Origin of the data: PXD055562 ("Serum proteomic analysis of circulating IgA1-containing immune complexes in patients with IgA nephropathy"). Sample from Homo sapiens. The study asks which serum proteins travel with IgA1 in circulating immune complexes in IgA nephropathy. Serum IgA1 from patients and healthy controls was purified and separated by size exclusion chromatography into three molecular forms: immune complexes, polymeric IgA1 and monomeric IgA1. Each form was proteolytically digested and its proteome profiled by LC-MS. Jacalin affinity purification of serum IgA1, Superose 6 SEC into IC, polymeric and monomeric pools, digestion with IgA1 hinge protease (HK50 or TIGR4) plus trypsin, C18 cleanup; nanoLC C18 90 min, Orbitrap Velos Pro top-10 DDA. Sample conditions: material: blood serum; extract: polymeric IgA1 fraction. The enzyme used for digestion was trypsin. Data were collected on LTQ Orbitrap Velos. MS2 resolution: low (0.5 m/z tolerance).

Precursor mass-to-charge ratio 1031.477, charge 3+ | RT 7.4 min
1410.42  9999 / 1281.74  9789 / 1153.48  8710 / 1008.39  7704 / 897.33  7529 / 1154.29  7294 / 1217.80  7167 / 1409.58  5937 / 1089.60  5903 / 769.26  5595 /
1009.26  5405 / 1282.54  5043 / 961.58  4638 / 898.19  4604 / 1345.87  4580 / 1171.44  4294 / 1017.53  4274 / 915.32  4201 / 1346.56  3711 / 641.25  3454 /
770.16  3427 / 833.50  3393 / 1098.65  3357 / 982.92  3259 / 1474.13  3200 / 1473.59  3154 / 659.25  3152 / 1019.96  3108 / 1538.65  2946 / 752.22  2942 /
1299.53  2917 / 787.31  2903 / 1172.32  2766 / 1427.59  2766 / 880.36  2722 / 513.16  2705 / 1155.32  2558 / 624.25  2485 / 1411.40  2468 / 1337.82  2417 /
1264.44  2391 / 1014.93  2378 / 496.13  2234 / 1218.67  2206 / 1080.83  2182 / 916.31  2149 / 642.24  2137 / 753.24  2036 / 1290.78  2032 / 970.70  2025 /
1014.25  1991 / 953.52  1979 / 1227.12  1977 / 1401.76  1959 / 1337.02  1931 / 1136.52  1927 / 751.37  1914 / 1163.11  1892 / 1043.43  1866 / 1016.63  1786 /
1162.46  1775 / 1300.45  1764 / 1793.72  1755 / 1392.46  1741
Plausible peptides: {"ESTSSEKVSQSPSKDSEENPATEERPEK": "90%"}
PTMs: none | Chemical formula: C124H202N36O56 | Monoisotopic mass: 3091.4065 Da | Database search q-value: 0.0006 | Protein's organism: Homo sapiens | Residues whose order the peaks leave open: E1-P12, K14-E17, E18-T22, E24-P26
What each peak is:
- 787.31: y6
- 1299.53: y11
- 880.36: y15 2+
- 624.25: b12 2+
- 1793.72: b17
- 897.33: b17 2+
- 1153.48: b22 2+
- 1217.80: b23 2+
- 1409.58: b26 2+
- 1474.13: b27 2+
- 982.92: b27 3+
- 1300.45: y11 M+1